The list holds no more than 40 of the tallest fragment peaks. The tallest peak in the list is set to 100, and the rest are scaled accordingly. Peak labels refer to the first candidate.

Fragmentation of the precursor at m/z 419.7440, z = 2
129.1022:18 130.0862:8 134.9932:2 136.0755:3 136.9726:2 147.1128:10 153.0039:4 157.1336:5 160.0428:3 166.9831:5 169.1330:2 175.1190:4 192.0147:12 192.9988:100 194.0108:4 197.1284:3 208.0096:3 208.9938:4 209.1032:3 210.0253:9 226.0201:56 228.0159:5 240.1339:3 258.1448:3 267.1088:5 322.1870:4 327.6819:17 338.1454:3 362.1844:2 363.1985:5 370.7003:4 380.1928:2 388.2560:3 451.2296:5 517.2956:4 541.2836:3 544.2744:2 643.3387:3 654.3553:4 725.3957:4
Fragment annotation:
- 129.1022: y1-H2O
- 130.0862: y1-NH3
- 147.1128: y1
- 258.1448: y2-NH3
- 388.2560: y3
- 451.2296: b4
Proposed peptides: {"ELAHIQK": "65%", "LEAHIQK": "10%"}
Observed mass: 837.473 Da

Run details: The analysed material came from Homo sapiens. Experimental condition: material: oocyte (single cell); time: metaphase II; treatment: in vivo maturation. The proteins were cleaved with trypsin. Precursors were fragmented using HCD; instrument: Q Exactive HF.